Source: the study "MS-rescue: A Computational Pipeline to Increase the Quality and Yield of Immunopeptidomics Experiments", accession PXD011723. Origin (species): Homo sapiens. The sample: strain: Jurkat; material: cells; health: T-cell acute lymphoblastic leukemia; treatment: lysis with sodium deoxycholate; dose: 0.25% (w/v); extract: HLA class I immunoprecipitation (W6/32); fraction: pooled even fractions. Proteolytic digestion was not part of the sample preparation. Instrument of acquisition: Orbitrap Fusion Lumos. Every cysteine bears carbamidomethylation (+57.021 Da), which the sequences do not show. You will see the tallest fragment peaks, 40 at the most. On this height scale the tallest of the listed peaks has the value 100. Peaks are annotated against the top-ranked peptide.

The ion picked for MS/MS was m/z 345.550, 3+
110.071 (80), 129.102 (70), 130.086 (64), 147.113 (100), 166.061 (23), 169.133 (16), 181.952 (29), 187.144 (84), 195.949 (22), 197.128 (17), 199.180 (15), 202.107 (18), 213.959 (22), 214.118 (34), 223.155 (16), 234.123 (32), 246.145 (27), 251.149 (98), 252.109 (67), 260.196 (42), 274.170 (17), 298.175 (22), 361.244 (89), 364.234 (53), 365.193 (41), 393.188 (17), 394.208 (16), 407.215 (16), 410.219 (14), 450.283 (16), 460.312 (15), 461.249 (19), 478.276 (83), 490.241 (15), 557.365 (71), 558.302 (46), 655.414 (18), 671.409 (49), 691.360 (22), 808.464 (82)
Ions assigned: {"imm H": 110.07, "y1-H2O": 129.10, "y1-NH3": 130.09, "y1": 147.11, "internal PV-CO": 169.13, "internal PV": 197.13, "a2": 199.18, "internal LH-CO": 223.16, "internal LH": 251.15, "internal HN": 252.11, "y2": 260.20, "internal PVT": 298.18, "y3": 361.24, "b3": 364.23, "internal LHN": 365.19, "a4": 450.28, "y4": 460.31, "b4-NH3": 461.25, "b4": 478.28, "y5": 557.37, "b5-NH3": 558.30, "y6": 671.41, "y7": 808.46}
Plausible peptides:
#1 ILHNPVTLK - 0.99
Modified residues: none | Elemental formula: C48H83N13O12 | Protein match: Probable ATP-dependent RNA helicase DDX56 (DDX56, Q9NY93) | Organism: Homo sapiens | Residues whose order the peaks leave open: none